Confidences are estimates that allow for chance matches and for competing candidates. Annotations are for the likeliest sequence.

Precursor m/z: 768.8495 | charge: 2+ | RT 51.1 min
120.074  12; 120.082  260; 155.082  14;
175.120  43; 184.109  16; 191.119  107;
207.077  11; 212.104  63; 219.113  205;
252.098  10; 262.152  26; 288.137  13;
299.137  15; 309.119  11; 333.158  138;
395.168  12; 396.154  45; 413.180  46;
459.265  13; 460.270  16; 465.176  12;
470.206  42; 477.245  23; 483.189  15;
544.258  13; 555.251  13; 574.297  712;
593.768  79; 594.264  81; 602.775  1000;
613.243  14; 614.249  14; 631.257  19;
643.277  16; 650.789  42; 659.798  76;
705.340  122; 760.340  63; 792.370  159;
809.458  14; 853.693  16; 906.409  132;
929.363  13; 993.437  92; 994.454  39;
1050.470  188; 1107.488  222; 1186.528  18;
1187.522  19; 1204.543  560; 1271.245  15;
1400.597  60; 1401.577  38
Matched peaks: 602.775 is y12 2+; 574.297 is y5; 1204.543 is y12; 120.082 is immonium F; 1107.488 is y11; 219.113 is b2; 1050.470 is y10; 792.370 is y7; 333.158 is b3; 906.409 is y8; 705.340 is y6; 191.119 is a2; 993.437 is y9; 594.264 is y12-NH3 2+; 593.768 is y12-H2O 2+; 659.798 is y13 2+; 212.104 is int NP; 760.340 is precursor-NH3 2+; 413.180 is b4-NH3; 175.120 is y1; 470.206 is b5-NH3; 650.789 is y13-H2O 2+; 262.152 is y2; 477.245 is y4; 1187.522 is y12-NH3; 1186.528 is y12-H2O; 184.109 is int NP-CO; 299.137 is int PGGS; 155.082 is int PG; 544.258 is b6
Candidate: FANPGGSNSMPSQSR 99%
Modifications: none
Calculated mass: 1535.6787 Da
Matched intensity: 91%
Protein match: Protein Smaug homolog 2 (SAMD4B, Q5PRF9)
Location: 620-634
Taxon: Homo sapiens
Precursor neutral mass: 1535.684 Da

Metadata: The sample analysed here came from Homo sapiens. Acquired with HCD fragmentation.